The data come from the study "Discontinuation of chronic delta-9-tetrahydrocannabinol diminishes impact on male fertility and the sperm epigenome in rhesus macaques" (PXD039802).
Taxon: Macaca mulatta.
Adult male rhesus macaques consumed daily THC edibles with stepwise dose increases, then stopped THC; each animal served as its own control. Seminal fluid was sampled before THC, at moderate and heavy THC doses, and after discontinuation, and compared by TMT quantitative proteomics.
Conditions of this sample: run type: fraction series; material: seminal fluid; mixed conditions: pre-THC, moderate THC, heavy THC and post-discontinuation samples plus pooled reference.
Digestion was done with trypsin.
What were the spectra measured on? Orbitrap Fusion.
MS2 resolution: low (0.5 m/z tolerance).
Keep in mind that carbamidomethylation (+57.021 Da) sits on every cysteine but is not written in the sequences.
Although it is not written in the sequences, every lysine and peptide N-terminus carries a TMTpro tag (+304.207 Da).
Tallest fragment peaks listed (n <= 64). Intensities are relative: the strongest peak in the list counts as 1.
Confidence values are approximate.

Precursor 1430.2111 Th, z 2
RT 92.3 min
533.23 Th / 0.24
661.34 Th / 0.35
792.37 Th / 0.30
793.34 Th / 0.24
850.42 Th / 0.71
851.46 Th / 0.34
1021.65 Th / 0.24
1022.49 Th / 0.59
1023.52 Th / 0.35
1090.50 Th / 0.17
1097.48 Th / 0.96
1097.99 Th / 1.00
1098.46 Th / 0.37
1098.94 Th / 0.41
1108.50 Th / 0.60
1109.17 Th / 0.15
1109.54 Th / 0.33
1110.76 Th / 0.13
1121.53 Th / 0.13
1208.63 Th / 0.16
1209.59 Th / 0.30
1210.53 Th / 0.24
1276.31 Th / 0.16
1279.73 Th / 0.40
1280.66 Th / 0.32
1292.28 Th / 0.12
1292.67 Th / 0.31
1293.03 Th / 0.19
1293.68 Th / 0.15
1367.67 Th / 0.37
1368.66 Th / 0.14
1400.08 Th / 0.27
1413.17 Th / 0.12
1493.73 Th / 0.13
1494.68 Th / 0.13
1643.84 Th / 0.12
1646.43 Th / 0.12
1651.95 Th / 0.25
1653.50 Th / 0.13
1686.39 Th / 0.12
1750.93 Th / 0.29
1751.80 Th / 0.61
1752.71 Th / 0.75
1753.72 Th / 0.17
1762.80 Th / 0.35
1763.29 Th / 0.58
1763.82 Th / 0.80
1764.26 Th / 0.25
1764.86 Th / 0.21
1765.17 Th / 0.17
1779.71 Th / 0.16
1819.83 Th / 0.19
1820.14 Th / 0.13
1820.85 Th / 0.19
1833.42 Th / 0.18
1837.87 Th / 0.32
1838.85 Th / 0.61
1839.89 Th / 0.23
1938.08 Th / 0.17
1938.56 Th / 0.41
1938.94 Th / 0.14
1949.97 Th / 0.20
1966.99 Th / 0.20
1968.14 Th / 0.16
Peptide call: no peptide assigned
Neutral mass: 2858.408 Da